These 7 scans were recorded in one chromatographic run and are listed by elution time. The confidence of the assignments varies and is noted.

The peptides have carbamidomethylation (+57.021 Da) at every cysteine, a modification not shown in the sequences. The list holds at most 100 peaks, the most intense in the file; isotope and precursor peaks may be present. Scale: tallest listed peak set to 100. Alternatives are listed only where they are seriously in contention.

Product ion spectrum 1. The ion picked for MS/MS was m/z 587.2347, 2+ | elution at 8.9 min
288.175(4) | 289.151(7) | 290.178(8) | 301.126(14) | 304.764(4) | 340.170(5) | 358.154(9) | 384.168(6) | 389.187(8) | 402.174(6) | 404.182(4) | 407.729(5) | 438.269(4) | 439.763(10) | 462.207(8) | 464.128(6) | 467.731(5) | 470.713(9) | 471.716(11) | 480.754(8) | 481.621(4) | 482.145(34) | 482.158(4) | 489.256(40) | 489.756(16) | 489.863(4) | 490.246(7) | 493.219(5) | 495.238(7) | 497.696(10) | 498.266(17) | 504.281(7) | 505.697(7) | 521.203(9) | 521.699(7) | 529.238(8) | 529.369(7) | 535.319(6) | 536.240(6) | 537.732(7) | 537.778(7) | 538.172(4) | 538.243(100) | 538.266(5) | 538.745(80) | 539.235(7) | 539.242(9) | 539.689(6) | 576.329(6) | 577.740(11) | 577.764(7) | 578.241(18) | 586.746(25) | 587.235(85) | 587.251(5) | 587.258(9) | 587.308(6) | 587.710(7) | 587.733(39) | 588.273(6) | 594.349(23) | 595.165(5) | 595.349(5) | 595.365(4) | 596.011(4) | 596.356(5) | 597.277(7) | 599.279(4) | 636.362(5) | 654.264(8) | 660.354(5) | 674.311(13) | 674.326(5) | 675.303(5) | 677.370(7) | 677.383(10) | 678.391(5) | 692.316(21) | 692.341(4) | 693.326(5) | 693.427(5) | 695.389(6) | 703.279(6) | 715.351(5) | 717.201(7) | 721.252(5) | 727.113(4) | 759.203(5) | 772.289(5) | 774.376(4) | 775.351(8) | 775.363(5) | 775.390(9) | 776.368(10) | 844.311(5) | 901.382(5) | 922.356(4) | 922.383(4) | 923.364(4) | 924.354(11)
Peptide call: YHT[+79.9663]PPRS[+79.9663]R (near certain, 98%)
Precursor mass error: +1.6 ppm | Intensity explained: 41% | Source protein: NK-tumor recognition protein (NKTR, P30414) | Measured neutral mass: 1172.455 Da | Order not fixed by the main ion series: P4-R8
Assignments: b2 301.126 | b3-H3PO4 384.168 | b3-H2O 464.128 | b3 482.145 | y7++ 505.697 | parent-H3PO4++ 538.243 | parent-H3PO4++ 13C 538.745 | parent-H3PO4++ 13C2 539.242 | y4-NH3 578.241 | parent++ 587.235 | y5-H3PO4 594.349 | y5-H3PO4 13C 595.349 | y5-H2O 674.311 | y5-NH3 675.303 | y5 692.316 | y5 13C 693.326 | y6-H3PO4 775.363 | b7-H3PO4 901.382

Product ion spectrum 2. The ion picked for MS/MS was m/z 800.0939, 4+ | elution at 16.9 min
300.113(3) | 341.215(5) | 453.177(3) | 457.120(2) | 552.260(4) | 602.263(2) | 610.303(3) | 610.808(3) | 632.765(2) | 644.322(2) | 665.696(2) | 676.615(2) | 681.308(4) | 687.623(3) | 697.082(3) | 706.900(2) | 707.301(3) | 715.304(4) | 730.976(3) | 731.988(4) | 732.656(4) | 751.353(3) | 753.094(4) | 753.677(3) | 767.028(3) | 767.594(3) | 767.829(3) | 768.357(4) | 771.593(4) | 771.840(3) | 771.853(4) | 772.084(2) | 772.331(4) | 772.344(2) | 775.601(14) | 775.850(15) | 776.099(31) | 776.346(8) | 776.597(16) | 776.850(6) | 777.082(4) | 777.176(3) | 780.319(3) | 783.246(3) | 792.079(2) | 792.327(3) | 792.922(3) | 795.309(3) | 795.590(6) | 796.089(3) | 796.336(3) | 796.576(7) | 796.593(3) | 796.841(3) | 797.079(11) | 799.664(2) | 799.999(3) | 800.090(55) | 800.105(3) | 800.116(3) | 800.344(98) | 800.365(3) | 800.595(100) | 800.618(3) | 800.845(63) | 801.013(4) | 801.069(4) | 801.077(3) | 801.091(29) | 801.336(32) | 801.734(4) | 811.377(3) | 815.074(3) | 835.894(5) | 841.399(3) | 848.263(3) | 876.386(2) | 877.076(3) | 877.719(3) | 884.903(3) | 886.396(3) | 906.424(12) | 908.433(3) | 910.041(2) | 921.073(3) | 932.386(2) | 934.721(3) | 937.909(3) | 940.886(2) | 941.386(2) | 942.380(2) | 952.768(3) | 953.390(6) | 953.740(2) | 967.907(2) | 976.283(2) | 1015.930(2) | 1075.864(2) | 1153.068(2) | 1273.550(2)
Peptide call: DAASKPS[+79.9663]GEGSFSKPGDGGS[+79.9663]PSKPSDHEPPK (long shot, 25%); alternatively DAASKPSGEGS[+79.9663]FSKPGDGGS[+79.9663]PSKPSDHEPPK (long shot, 25%); alternatively DAASKPS[+79.9663]GEGSFSKPGDGGSPS[+79.9663]KPSDHEPPK (long shot, 10%); alternatively DAASKPSGEGS[+79.9663]FSKPGDGGSPS[+79.9663]KPSDHEPPK (long shot, 10%); alternatively something unlisted (long shot, 30%)
Localization is not certain.
Measured neutral mass: 3196.346 Da
Assignments (first sequence): y3 341.215 | b9-H2O++ 453.177 | b13-H3PO4++ 602.263 | y12-H3PO4++ 644.322 | b14++ 715.304 | parent-H3PO4++++ 775.601 | parent-H3PO4++++ 13C 775.850 | parent-H3PO4++++ 13C2 776.099 | parent-H3PO4++++ 13C3 776.346 | b16++ 792.327 | parent-H2O++++ 795.590 | parent++++ 800.090 | parent++++ 13C 800.344 | parent++++ 13C2 800.595 | parent++++ 13C3 800.845 | y17-H3PO4++ 835.894 | y8 906.424 | b27+++ 910.041

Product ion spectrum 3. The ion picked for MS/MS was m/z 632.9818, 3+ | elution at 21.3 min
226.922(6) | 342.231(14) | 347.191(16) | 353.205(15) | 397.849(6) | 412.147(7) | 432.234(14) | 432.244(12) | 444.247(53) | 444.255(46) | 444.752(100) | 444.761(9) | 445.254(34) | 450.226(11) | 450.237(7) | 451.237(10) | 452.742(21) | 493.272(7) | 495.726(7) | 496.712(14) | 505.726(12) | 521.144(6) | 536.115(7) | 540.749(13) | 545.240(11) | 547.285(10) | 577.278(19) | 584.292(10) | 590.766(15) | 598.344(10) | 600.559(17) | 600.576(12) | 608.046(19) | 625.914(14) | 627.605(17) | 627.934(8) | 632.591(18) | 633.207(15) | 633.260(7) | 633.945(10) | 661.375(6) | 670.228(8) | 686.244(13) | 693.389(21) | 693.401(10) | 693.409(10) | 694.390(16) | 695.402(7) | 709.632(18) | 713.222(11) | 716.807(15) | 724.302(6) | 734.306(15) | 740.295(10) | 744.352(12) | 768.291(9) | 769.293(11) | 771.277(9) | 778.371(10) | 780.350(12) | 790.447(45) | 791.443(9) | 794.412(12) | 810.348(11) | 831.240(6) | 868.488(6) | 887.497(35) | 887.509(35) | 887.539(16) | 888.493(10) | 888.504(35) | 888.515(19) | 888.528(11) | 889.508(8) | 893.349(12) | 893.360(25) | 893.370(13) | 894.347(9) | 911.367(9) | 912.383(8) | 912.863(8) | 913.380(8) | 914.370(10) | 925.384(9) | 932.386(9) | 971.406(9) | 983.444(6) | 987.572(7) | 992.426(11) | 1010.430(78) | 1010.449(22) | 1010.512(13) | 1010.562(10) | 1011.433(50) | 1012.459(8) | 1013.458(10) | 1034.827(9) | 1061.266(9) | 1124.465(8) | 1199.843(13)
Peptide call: NKPGPY[+79.9663]SSVPPPSAPPPK (very likely, 90%)
Precursor mass error: +2.8 ppm | Intensity explained: 24% | Source protein: Nucleolar and coiled-body phosphoprotein 1 (NOLC1, Q14978) | Measured neutral mass: 1895.924 Da | Order not fixed by the main ion series: N1-S8, P12-K18
Assignments: y9++ 444.255 | y9++ 13C 444.761 | int(PPPSA) 450.237 | b9-H2O++ 496.712 | b9++ 505.726 | b10-H2O++ 545.240 | int(PPPSAP) 547.285 | y7 693.389 | y7 13C 694.390 | y8 790.447 | y8 13C 791.443 | y9 887.497 | y9 13C 888.493 | b8-H2O 893.360 | b8 911.367 | b9-H2O 992.426 | b9 1010.430

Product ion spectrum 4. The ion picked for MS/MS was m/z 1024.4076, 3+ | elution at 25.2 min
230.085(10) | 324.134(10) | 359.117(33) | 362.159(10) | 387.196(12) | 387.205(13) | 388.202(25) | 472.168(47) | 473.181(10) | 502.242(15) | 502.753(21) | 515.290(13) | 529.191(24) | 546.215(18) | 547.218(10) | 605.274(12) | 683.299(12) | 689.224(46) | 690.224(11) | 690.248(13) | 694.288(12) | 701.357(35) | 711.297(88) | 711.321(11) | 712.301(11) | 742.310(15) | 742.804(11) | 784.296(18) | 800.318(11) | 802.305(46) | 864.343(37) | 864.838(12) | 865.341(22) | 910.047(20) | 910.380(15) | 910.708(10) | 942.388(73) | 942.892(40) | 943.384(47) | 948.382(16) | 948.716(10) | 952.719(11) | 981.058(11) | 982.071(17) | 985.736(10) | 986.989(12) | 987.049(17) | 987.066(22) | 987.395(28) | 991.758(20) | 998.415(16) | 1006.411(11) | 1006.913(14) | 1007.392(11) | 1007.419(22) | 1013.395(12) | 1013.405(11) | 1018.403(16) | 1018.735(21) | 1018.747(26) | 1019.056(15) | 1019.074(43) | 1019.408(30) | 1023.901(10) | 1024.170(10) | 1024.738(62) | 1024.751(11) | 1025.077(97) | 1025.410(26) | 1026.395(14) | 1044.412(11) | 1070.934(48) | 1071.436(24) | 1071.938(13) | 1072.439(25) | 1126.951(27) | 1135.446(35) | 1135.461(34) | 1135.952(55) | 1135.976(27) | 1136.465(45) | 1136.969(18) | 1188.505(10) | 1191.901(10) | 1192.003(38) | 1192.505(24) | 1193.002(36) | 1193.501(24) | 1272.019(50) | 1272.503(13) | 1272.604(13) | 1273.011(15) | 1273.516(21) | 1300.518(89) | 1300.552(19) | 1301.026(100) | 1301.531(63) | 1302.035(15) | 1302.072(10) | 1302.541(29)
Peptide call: [+42.0106]-ADDQGCIEEQGVEDS[+79.9663]ANEDSVDAKPDR (likely, 80%); alternatively [+42.0106]-ADDQGCIEEQGVEDSANEDS[+79.9663]VDAKPDR (long shot, 15%)
Localization is not certain.
Source protein: Caspase-7 (CASP7, P55210) | Measured neutral mass: 3070.201 Da
Assignments (first sequence): y3 387.196 | b4 472.168 | y4 515.290 | b5 529.191 | b6 689.224 | b6 13C 690.224 | y6 701.357 | y13++ 742.310 | b7-H2O 784.296 | b7 802.305 | y15++ 864.343 | y15++ 13C 864.838 | y15++ 13C2 865.341 | y24+++ 910.047 | y24+++ 13C 910.380 | y24+++ 13C2 910.708 | y17++ 942.388 | y17++ 13C 942.892 | y25+++ 948.382 | y25+++ 13C 948.716 | parent-H3PO4+++ 991.758 | y18++ 1006.411 | y18++ 13C 1006.913 | y18++ 13C2 1007.419 | parent-H2O+++ 1018.403 | parent-H2O+++ 13C 1018.735 | parent-H2O+++ 13C2 1019.074 | parent-H2O+++ 13C3 1019.408 | y19++ 1070.934 | y19++ 13C 1071.436 | y19++ 13C2 1071.938 | y19++ 13C3 1072.439 | y20-NH3++ 1126.951 | y20++ 1135.461 | y21++ 1192.003 | y21++ 13C 1192.505 | y21++ 13C2 1193.002 | y21++ 13C3 1193.501 | y22++ 1272.019 | y23++ 1300.518 | y23++ 13C 1301.026 | y23++ 13C2 1301.531 | y23++ 13C3 1302.035

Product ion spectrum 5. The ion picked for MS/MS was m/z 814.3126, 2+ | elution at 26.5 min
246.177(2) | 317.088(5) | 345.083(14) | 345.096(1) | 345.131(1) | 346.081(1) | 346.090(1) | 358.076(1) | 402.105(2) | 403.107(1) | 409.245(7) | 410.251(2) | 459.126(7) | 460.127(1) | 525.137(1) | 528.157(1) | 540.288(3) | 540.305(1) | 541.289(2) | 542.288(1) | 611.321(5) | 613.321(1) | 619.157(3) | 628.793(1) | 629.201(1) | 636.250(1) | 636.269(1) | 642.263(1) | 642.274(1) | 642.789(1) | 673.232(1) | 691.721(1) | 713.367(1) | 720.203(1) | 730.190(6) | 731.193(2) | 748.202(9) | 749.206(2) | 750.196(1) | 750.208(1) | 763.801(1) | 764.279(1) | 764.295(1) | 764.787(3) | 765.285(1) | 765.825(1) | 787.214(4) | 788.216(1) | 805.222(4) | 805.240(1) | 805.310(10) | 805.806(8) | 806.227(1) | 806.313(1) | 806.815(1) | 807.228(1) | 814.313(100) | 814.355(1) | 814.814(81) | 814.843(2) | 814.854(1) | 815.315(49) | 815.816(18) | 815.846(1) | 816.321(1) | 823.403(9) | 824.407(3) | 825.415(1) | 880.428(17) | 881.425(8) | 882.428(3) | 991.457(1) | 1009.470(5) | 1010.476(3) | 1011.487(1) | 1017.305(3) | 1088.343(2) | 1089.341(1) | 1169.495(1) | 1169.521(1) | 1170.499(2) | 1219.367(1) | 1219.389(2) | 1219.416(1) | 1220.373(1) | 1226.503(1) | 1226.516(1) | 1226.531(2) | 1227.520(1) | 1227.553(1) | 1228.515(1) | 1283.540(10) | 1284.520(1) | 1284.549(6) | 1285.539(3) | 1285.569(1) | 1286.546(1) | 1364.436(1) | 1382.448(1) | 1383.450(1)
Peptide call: TY[+79.9663]GGCEGPDAMYVK (near certain, 99%)
Precursor mass error: +0.7 ppm | Intensity explained: 90% | Source protein: Elongin-C (ELOC, Q15369) | Measured neutral mass: 1626.611 Da | Order not fixed by the main ion series: P8-D9, V13-K14
Assignments: y2 246.177 | a2 317.088 | b2 345.083 | b3 402.105 | b3 13C 403.107 | y3 409.245 | y3 13C 410.251 | b4 459.126 | b4 13C 460.127 | y4 540.288 | y4 13C 541.289 | y4 13C2 542.288 | y5 611.321 | b5 619.157 | y12++ 642.274 | a6 720.203 | b6-H2O 730.190 | b6-H2O 13C 731.193 | b6 748.202 | b6 13C 749.206 | b6 13C2 750.208 | y13++ 763.801 | b7-H2O 787.214 | b7-H2O 13C 788.216 | b7 805.222 | parent-H2O++ 805.310 | parent-H2O++ 13C 805.806 | parent-H2O++ 13C2 806.313 | parent-H2O++ 13C3 806.815 | parent++ 814.313 | parent++ 13C 814.814 | parent++ 13C2 815.315 | parent++ 13C3 815.816 | y7 823.403 | y7 13C 824.407 | y7 13C2 825.415 | y8 880.428 | y8 13C 881.425 | y8 13C2 882.428 | y9-H2O 991.457 | y9 1009.470 | y9 13C 1010.476 | y9 13C2 1011.487 | b9 1017.305 | b10 1088.343 | b10 13C 1089.341 | y10 1169.495 | b11 1219.389 | y11 1226.516 | y12 1283.540 | y12 13C 1284.549 | b12-H2O 1364.436 | b12 1382.448 | b12 13C 1383.450

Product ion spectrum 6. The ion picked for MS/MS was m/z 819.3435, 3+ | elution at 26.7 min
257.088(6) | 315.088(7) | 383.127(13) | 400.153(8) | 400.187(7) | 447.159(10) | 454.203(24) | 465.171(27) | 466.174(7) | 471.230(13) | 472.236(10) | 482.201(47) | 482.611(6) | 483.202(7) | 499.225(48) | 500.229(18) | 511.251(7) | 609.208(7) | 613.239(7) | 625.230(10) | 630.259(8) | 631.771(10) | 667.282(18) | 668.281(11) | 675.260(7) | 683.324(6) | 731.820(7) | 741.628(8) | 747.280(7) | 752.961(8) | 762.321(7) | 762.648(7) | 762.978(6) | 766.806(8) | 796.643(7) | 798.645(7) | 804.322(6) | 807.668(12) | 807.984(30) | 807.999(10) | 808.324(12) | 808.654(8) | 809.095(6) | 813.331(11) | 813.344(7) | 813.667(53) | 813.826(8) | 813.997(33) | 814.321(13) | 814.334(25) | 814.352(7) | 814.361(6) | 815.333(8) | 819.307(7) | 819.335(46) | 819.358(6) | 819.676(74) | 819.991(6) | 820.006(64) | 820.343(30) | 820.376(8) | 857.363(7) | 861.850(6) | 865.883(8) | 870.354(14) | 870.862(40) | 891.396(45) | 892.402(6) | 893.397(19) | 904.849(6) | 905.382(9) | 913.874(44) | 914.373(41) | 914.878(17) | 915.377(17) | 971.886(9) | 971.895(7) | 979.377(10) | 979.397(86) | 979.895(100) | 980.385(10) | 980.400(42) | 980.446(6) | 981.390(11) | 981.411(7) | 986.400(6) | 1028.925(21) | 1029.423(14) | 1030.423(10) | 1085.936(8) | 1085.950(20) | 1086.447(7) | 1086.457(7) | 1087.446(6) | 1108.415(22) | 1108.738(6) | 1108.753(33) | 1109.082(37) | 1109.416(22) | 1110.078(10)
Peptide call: GNNNVMSNYEAY[+79.9663]KPSTGAMGDR (near certain, 98%)
Precursor mass error: +6.2 ppm | Intensity explained: 62% | Source protein: ATP-dependent RNA helicase DDX42 (DDX42, Q86XP3) | Measured neutral mass: 2455.009 Da | Order not fixed by the main ion series: G1-N3, Y9-E10, Y12-K13, P14-R22
Assignments: b4-NH3 383.127 | b4 400.153 | a5 471.230 | b5-NH3 482.201 | b5-NH3 13C 483.202 | b5 499.225 | b5 13C 500.229 | b6-NH3 613.239 | b6 630.259 | y11++ 631.771 | y12++ 667.282 | y14-H2O++ 804.322 | y14++ 813.331 | parent-NH3+++ 813.667 | y14++ 13C 813.826 | parent-NH3+++ 13C 813.997 | b8-NH3 814.321 | parent-NH3+++ 13C2 814.334 | parent+++ 819.335 | parent+++ 13C 819.676 | parent+++ 13C2 820.006 | parent+++ 13C3 820.343 | y15-NH3++ 861.850 | y15++ 870.354 | y9 891.396 | y9 13C 892.402 | y16++ 913.874 | y16++ 13C 914.373 | y16++ 13C2 914.878 | y16++ 13C3 915.377 | y17++ 979.397 | y17++ 13C 979.895 | y17++ 13C2 980.400 | b18-NH3++ 981.390 | y18++ 1028.925 | y18++ 13C 1029.423 | y19++ 1085.950 | y19++ 13C 1086.447 | y19++ 13C 1086.457

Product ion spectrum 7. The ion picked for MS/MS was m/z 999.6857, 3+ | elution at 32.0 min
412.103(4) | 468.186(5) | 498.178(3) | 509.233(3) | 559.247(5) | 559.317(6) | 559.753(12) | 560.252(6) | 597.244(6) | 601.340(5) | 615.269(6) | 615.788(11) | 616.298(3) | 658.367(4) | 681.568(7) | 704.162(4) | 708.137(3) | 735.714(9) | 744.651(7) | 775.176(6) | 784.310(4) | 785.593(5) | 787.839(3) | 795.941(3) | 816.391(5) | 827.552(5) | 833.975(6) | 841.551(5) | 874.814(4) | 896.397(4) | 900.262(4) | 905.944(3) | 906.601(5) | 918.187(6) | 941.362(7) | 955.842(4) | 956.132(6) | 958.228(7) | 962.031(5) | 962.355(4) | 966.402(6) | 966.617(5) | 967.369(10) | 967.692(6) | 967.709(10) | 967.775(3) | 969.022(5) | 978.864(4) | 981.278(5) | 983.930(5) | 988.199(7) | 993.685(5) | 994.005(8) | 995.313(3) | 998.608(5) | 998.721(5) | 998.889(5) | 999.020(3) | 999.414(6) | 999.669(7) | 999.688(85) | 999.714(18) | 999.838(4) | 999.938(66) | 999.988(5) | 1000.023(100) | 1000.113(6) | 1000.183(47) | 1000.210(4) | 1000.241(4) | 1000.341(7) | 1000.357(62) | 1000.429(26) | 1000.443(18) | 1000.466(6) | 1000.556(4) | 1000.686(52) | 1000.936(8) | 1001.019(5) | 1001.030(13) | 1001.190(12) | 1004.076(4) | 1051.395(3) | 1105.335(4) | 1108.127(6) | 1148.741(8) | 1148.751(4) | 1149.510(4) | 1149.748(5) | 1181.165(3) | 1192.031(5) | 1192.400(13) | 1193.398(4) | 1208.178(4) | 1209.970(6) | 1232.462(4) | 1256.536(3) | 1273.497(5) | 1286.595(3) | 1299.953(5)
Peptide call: EGDVDVS[+79.9663]DS[+79.9663]DDEDDNLPANFDTCHR (very likely, 90%)
Precursor mass error: +0.8 ppm | Intensity explained: 15% | Source protein: RNA polymerase I-specific transcription initiation factor RRN3 (RRN3, Q9NYV6) | Measured neutral mass: 2996.035 Da | Order not fixed by the main ion series: E1-V6, S7-S9, D10-E12, D13-N15, P17-R25
Assignments: b5-H2O 498.178 | y9++ 559.247 | b6-H2O 597.244 | b6 615.269 | y10++ 615.788 | y13++ 787.839 | y16++ 967.369 | parent-H2O+++ 993.685 | parent-NH3+++ 994.005 | parent+++ 999.688

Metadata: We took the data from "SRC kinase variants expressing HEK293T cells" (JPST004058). The sample originates from Homo sapiens. Experimental condition: strain: HEK293T; material: cell lysate; extract: TiO2 phosphopeptide enrichment. Protease for the digest: trypsin.